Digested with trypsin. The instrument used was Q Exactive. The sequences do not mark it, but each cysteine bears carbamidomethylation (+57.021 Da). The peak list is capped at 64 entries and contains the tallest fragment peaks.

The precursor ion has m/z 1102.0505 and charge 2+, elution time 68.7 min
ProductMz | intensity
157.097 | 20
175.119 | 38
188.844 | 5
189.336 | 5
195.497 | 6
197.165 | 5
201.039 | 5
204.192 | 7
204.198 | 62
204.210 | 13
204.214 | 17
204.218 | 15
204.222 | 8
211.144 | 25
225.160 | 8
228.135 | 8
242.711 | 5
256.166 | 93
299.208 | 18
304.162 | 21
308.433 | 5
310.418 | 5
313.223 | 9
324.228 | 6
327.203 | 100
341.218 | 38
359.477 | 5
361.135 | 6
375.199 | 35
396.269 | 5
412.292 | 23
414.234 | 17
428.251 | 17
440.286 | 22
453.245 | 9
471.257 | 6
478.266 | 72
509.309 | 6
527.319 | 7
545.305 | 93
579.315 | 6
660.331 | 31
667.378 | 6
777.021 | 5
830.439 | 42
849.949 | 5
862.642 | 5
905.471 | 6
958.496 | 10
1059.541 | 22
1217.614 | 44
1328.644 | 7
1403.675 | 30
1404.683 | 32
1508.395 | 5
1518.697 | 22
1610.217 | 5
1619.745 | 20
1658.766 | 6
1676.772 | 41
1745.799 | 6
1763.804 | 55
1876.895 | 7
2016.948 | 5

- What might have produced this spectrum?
  GVVSLAGTN(+0.98)GEGTTQGLDGLAER (confidence 95%)

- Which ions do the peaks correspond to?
  b2 at 157.097 | y1 at 175.119 | b3 at 256.166 | y2 at 304.162 | y3 at 375.199 | y4-NH3 at 471.257 | b6-H2O at 509.309 | b6 at 527.319 | y5 at 545.305 | y6 at 660.331 | b8-H2O at 667.378 | y8 at 830.439 | y9 at 958.496 | y10 at 1059.541 | y12 at 1217.614 | y13-H2O at 1328.644 | y14 at 1403.675 | y14 isotope at 1404.683 | y15 at 1518.697 | y16 at 1619.745 | y17 at 1676.772